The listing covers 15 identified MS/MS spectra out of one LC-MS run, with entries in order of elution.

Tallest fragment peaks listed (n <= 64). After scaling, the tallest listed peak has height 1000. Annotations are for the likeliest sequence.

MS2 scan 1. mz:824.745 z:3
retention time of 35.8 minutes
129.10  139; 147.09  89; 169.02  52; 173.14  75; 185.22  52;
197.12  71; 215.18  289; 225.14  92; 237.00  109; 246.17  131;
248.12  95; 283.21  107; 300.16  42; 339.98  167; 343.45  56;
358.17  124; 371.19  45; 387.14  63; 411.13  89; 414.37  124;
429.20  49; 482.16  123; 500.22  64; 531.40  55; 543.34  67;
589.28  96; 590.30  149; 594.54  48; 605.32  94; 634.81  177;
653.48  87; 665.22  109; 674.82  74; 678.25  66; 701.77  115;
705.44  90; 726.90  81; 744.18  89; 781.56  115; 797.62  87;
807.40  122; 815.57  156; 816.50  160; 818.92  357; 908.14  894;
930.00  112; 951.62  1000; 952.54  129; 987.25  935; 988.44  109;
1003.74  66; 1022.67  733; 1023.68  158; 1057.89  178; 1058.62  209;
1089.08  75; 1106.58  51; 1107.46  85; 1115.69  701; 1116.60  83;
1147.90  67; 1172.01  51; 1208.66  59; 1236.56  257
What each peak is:
246.17	y2
589.28	y5
908.14	y15^2
951.62	y16^2
634.81	y16^3
987.25	y17^2
1022.67	y18^2
1057.89	y19^2
1115.69	y20^2
744.18	y20^3
1172.01	y21^2
358.17	b3
429.20	b4
500.22	b5
1106.58	y20-H2O^2
225.14	b2-H2O
411.13	b4-H2O
482.16	b5-H2O
543.34	a6
215.18	a2 or b4^2
818.92	parent-H2O^3
Candidates:
1) ELDAAASPEEKTRLNEELTEAR 90%

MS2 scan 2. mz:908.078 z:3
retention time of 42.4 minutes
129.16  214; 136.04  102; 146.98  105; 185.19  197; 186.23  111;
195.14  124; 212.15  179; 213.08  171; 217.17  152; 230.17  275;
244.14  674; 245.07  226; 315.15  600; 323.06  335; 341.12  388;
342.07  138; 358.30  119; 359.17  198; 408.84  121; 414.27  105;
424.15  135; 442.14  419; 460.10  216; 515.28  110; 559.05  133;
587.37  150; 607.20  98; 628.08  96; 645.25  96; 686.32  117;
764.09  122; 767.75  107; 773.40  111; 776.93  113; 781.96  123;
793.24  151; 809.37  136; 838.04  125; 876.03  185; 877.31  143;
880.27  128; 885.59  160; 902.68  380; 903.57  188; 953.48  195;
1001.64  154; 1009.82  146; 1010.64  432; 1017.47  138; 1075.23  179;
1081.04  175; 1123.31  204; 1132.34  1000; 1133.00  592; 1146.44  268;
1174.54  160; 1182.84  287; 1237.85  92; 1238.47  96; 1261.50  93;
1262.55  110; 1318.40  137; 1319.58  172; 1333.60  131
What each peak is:
146.98	y1
244.14	y2
315.15	y3
414.27	y4
515.28	y5
323.06	y6^2
773.40	y7
1017.47	y9
1146.44	y10
1261.50	y11
1318.40	y12
953.48	y17^2
1009.82	y18^2
1132.34	y20^2
1182.84	y21^2
359.17	b3
460.10	b4
341.12	b3-H2O
442.14	b4-H2O
686.32	b6-H2O
Candidates:
1) ETQTPFLTKDNEGDEDEEETVAPK 99%

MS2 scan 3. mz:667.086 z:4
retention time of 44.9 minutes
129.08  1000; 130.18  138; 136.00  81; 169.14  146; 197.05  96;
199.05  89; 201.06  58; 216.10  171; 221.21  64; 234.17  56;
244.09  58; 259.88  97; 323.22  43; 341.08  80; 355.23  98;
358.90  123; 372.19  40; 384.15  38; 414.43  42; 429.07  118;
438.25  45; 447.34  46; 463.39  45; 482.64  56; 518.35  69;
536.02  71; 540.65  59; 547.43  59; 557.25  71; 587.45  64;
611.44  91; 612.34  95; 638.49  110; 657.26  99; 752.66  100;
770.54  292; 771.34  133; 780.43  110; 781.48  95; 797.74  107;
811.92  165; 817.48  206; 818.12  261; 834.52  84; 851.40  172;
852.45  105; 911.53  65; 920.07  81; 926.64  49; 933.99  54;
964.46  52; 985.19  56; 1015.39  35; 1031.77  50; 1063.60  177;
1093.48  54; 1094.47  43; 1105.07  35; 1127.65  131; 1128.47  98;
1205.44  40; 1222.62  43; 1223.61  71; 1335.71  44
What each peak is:
234.17	y2
518.35	y4
259.88	y4^2
780.43	y6
964.46	y8
1093.48	y9
547.43	y9^2
1222.62	y10
1335.71	y11
770.54	y13^2
920.07	y16^2
1063.60	y19^2
1127.65	y20^2
817.48	y22^3
216.10	b2
414.43	b8^2
129.08	y1-H2O
199.05	b2-NH3
657.26	b13-NH3^2 or b13-H2O^2
851.40	y7 or b16^2
1094.47	y9 isotope
Candidates:
1) SKPVKGDDNGQGFLEELAFDRQSK 99%

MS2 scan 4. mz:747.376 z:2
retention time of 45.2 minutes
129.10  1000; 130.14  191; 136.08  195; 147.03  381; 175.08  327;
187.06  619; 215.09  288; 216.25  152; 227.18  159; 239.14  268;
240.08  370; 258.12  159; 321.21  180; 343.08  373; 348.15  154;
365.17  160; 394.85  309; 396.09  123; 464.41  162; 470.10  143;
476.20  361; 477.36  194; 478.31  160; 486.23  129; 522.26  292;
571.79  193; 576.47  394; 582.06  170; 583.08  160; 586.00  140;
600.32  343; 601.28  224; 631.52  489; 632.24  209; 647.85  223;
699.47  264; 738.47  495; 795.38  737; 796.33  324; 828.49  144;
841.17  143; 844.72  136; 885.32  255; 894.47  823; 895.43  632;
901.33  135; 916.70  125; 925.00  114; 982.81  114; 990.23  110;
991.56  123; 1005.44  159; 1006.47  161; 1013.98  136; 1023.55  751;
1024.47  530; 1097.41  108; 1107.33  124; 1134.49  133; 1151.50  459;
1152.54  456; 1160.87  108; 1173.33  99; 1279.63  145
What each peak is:
175.08	y1
476.20	y4
795.38	y7
894.47	y8
1023.55	y9
1151.50	y10
576.47	y10^2
1279.63	y11
215.09	b2
343.08	b3
600.32	b5
699.47	b6
1005.44	y9-H2O
1006.47	y9-NH3
1134.49	y10-NH3
885.32	b8-H2O
187.06	a2
796.33	y7 isotope
1024.47	y9 isotope
Candidates:
1) DVQKEVGFDAVMR 99%

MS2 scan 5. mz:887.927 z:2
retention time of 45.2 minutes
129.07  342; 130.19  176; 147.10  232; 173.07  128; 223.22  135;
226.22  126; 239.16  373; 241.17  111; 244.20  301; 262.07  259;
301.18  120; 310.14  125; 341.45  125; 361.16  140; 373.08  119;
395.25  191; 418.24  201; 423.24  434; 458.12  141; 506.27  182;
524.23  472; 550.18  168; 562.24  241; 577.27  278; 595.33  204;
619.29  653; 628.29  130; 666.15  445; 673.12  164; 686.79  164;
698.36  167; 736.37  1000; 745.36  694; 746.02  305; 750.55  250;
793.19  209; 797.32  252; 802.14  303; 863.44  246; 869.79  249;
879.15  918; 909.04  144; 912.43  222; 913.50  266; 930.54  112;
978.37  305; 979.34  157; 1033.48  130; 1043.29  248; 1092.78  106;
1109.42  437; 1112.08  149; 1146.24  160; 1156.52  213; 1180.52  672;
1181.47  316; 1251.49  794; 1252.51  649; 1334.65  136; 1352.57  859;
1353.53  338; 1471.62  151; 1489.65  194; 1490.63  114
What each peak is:
147.10	y1
262.07	y2
361.16	y3
418.24	y4
562.24	y6
619.29	y7
863.44	y9
978.37	y10
1109.42	y11
1180.52	y12
1251.49	y13
1352.57	y14
1489.65	y15
745.36	y15^2
802.14	y16^2
173.07	b2
423.24	b4
524.23	b5
595.33	b6
666.15	b7
797.32	b8
912.43	b9
1043.29	b10
1156.52	b11
129.07	y1-H2O
1471.62	y15-H2O
506.27	b5-H2O
577.27	b6-H2O
395.25	a4
879.15	parent-H2O^2
979.34	y10 isotope
1181.47	y12 isotope
1252.51	y13 isotope
1353.53	y14 isotope
1490.63	y15 isotope
Candidates:
1) TAIHTAAMDMLGGSGVDK 99%

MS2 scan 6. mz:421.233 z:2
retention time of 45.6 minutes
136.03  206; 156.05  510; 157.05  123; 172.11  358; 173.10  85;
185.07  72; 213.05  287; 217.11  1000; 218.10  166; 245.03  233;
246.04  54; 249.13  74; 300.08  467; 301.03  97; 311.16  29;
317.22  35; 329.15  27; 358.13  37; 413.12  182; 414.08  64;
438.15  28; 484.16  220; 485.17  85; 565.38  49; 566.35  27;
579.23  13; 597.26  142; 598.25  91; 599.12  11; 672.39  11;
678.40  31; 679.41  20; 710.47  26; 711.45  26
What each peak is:
156.05	y1
213.05	y2
300.08	y3
413.12	y4
484.16	y5
597.26	y6
710.47	y7
245.03	b2
358.13	b3
579.23	y6-H2O
217.11	a2
414.08	y4 isotope
485.17	y5 isotope
Candidates:
1) MLLAISGH 99%

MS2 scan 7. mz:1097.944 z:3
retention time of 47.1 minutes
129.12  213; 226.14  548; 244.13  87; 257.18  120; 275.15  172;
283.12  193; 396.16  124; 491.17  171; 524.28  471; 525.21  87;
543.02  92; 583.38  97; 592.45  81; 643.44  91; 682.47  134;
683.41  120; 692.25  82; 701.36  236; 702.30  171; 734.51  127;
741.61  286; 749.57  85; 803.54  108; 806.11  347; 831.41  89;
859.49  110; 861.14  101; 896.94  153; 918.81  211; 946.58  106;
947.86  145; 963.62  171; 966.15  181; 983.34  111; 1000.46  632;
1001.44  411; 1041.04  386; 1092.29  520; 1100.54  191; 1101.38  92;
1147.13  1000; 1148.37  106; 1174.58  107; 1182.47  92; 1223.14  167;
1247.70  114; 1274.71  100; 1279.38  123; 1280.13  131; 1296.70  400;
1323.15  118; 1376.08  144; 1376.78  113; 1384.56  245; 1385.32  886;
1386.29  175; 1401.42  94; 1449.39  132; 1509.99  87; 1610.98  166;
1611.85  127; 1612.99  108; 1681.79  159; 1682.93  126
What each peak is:
275.15	y2
491.17	y4
701.36	y6
1000.46	y9
1681.79	y15
1280.13	y23^2
1384.56	y25^2
396.16	b4
524.28	b5
734.51	b7
741.61	b14^2
1610.98	b15
806.11	b15^2
918.81	b17^2
1041.04	b19^2
1147.13	b21^2
1296.70	b24^2
1401.42	b26^2
963.62	b27^3
257.18	y2-H2O
803.54	a8
896.94	y16-H2O^2 or b25^3
946.58	b9 or y17-H2O^2
1092.29	parent-H2O^3
525.21	b5 isotope
1001.44	y9 isotope
1611.85	b15 isotope
1682.93	y15 isotope
Candidates:
1) IGPKKPLPDHVSIVEPKDEIVPTTPISEQK 99%

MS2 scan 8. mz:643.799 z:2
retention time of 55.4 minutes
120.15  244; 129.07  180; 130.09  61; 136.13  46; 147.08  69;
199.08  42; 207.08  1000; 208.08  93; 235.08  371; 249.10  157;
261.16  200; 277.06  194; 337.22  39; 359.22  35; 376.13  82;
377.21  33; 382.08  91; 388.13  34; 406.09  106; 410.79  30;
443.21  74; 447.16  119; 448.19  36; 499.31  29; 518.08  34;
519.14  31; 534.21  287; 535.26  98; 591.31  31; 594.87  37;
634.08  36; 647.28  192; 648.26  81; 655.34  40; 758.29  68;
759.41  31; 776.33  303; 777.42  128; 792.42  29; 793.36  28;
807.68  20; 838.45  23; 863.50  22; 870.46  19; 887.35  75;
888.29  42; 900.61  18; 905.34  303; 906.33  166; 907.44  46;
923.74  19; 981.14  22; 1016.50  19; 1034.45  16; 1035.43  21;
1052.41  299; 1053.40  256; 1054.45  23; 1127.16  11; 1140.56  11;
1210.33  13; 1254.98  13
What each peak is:
147.08	y1
261.16	y2
376.13	y3
447.16	y4
534.21	y5
647.28	y6
776.33	y7
905.34	y8
1052.41	y9
235.08	b2
382.08	b3
129.07	y1-H2O
359.22	y3-NH3
758.29	y7-H2O
887.35	y8-H2O
1034.45	y9-H2O
1035.43	y9-NH3
591.31	y10-H2O^2
207.08	a2
120.15	immonium F
448.19	y4 isotope
535.26	y5 isotope
648.26	y6 isotope
759.41	y7-H2O isotope
777.42	y7 isotope
906.33	y8 isotope
Candidates:
1) SFFEELSADNK 99%

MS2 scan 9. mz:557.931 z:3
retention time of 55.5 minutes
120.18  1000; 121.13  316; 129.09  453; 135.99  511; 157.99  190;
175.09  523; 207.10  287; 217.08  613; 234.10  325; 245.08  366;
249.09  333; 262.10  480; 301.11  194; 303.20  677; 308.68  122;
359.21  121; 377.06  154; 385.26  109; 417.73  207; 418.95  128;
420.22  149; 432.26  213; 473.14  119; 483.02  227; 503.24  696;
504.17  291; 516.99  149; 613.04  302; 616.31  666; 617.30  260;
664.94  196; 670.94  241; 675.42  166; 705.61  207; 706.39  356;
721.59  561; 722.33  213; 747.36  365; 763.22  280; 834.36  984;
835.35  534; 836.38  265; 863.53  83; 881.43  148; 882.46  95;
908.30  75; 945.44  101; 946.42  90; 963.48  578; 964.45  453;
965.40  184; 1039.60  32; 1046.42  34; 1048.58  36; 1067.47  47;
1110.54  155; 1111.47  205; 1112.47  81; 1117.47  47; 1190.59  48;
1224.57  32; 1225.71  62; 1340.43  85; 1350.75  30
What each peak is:
175.09	y1
303.20	y2
432.26	y3
503.24	y4
616.31	y5
308.68	y5^2
747.36	y6
834.36	y7
417.73	y7^2
963.48	y8
1110.54	y9
1224.57	y10
613.04	y10^2
705.61	y12^2
763.22	y13^2
262.10	b2
945.44	y8-H2O
245.08	b2-NH3
908.30	b8-NH3
234.10	a2
120.18	immonium F
504.17	y4 isotope
617.30	y5 isotope
835.35	y7 isotope
964.45	y8 isotope
Candidates:
1) FNADNFESMLAEKR 99%

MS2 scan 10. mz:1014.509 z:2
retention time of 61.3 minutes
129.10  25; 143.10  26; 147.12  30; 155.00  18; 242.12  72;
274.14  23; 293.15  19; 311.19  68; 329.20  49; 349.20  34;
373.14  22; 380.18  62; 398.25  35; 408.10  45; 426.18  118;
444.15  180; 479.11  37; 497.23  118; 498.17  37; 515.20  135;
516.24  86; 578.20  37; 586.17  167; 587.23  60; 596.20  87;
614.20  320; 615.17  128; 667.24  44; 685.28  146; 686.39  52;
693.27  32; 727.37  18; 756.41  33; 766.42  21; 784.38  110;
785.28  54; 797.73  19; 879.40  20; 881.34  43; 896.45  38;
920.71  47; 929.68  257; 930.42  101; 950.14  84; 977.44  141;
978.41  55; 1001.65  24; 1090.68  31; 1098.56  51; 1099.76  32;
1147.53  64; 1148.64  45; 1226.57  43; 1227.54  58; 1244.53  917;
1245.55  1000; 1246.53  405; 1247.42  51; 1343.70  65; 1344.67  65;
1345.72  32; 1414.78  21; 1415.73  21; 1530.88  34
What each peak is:
147.12	y1
349.20	y3
693.27	y6
977.44	y9
1147.53	y11
1244.53	y12
1343.70	y13
1414.78	y14
929.68	y19^2
614.20	b7
685.28	b8
784.38	b9
881.34	b10
129.10	y1-H2O
1226.57	y12-H2O
1227.54	y12-NH3
596.20	b7-H2O
667.24	b8-H2O
766.42	b9-H2O
143.10	a2
586.17	a7
615.17	b7 isotope
686.39	b8 isotope
785.28	b9 isotope
978.41	y9 isotope
1148.64	y11 isotope
1344.67	y13 isotope
1415.73	y14 isotope
Candidates:
1) AVPGSSDAVPGIGNIQSEAMK 99%

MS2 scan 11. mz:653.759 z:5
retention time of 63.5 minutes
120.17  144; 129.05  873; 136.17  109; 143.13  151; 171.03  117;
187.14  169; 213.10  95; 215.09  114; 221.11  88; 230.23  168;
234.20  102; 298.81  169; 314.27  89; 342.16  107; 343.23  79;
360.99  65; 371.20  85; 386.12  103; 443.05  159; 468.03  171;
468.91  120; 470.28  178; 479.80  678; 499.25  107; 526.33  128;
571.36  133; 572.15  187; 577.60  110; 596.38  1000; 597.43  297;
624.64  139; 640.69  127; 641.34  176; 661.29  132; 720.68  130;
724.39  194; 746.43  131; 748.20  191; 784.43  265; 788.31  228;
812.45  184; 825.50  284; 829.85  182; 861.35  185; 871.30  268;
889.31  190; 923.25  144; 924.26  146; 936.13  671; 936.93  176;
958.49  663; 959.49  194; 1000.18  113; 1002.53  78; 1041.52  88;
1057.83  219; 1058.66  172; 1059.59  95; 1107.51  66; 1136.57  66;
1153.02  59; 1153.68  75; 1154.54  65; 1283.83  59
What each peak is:
499.25	y4
596.38	y5
298.81	y5^2
724.39	y6
825.50	y7
641.34	y11^2
936.13	y16^2
1000.18	y17^2
1107.51	y19^2
171.03	b2
1153.68	b10
746.43	b13^2
129.05	y1-H2O
1136.57	b10-NH3
143.13	a2
120.17	immonium F
597.43	y5 isotope
1154.54	b10 isotope
Candidates:
1) IGILHENFQTLKPEDTFEDVITKPPVRK 99%

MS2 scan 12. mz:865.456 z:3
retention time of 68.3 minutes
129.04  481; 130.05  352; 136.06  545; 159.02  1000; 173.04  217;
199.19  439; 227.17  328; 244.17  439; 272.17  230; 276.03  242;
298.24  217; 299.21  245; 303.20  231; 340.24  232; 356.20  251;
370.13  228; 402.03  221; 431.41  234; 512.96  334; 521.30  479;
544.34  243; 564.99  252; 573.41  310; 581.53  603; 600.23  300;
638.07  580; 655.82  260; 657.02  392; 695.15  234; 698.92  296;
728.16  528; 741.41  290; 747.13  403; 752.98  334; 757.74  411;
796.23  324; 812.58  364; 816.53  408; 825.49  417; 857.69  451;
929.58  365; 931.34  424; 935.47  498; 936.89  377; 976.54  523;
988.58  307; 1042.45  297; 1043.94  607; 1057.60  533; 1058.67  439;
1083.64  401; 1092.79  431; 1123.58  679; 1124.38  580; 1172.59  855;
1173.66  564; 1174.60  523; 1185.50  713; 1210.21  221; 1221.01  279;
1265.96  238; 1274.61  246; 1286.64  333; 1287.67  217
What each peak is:
303.20	y2
431.41	y3
544.34	y4
929.58	y8
1057.60	y9
1172.59	y10
227.17	b2
1123.58	b10
655.82	b11^2
129.04	y1-H2O
199.19	a2
159.02	immonium W
1058.67	y9 isotope
1124.38	b10 isotope
1173.66	y10 isotope
Candidates:
1) ILNAHMDSLQWIDQNSALLQRK 99%

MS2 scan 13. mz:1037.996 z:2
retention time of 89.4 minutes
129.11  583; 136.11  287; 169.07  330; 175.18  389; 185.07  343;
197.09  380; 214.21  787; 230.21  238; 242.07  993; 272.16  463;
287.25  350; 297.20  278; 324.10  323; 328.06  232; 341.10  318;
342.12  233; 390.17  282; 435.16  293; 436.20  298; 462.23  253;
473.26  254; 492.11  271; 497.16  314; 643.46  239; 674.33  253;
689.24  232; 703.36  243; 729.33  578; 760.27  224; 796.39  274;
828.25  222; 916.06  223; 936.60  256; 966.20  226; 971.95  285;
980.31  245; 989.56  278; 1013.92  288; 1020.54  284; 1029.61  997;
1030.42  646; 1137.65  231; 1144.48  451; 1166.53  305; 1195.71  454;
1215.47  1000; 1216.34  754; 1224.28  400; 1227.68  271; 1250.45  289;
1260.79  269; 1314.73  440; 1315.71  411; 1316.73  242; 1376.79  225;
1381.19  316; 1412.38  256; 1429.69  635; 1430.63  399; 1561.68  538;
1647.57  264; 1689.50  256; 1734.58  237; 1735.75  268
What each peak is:
175.18	y1
272.16	y2
435.16	y3
729.33	y5
828.25	y6
1144.48	y9
1215.47	y10
1314.73	y11
1429.69	y12
1647.57	y14
1734.58	y15
242.07	b2
341.10	b3
324.10	b3-NH3
497.16	b5-H2O
214.21	a2
136.11	immonium Y
1216.34	y10 isotope
1315.71	y11 isotope
1430.63	y12 isotope
1735.75	y15 isotope
Candidates:
1) QLVSSMDVADSNVFFYPR 99%

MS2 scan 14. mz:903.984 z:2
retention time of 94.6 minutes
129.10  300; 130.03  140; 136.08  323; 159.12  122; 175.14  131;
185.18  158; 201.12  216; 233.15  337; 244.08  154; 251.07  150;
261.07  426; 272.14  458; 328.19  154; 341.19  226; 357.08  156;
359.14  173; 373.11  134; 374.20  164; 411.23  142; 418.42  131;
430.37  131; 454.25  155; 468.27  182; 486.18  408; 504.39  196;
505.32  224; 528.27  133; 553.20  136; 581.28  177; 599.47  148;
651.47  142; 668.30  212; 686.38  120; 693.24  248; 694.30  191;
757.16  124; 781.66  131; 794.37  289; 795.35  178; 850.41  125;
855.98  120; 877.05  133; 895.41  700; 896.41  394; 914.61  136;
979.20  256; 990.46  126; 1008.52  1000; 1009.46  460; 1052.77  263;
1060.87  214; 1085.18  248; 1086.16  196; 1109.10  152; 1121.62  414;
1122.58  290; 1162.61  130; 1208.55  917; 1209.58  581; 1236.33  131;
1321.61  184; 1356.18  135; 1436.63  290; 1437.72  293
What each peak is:
175.14	y1
505.32	y5
693.24	y7
794.37	y8
895.41	y9
1008.52	y10
1121.62	y11
1208.55	y12
1321.61	y13
1436.63	y14
159.12	b2
272.14	b3
486.18	b5
686.38	b7
990.46	y10-H2O
468.27	b5-H2O
581.28	b6-H2O
668.30	b7-H2O
244.08	a3
795.35	y8 isotope
896.41	y9 isotope
1009.46	y10 isotope
1122.58	y11 isotope
1209.58	y12 isotope
1437.72	y14 isotope
Candidates:
1) TGIVDISILTTGMSATAR 99%

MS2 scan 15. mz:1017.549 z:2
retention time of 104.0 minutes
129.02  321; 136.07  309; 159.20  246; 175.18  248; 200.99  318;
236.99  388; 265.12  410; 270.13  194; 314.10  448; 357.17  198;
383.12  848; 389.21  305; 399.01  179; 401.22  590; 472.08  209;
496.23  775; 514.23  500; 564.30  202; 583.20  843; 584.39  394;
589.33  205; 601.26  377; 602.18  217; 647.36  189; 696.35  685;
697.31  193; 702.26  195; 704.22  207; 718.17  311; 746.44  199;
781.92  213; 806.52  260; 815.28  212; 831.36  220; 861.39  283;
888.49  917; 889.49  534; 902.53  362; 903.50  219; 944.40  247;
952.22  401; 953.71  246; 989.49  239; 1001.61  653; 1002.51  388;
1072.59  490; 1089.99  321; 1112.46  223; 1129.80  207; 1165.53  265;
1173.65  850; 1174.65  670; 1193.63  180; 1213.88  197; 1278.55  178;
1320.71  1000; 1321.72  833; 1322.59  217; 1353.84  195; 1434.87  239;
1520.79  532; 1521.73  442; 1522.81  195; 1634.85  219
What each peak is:
175.18	y1
831.36	y7
888.49	y8
1001.61	y9
1072.59	y10
1173.65	y11
1320.71	y12
1520.79	y14
314.10	b3
401.22	b4
514.23	b5
601.26	b6
861.39	b8
357.17	y3-NH3
383.12	b4-H2O
496.23	b5-H2O
583.20	b6-H2O
696.35	b7-H2O
944.40	b9-H2O
584.39	b6-H2O isotope
697.31	b7-H2O isotope
889.49	y8 isotope
1002.51	y9 isotope
1174.65	y11 isotope
1321.72	y12 isotope
1521.73	y14 isotope
Candidates:
1) (ac)-AAESLSLFTAIGLSEQKAR 99%

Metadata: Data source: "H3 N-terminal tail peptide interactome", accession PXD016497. Taxon: Xenopus laevis. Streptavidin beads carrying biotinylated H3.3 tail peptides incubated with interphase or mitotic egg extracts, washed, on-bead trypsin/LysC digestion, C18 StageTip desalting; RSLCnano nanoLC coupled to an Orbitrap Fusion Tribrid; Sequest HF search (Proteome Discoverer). Proteolysis was carried out with trypsin. The technique used to fragment the peptides was HCD. The fragment scans are low resolution (about ±0.5 m/z).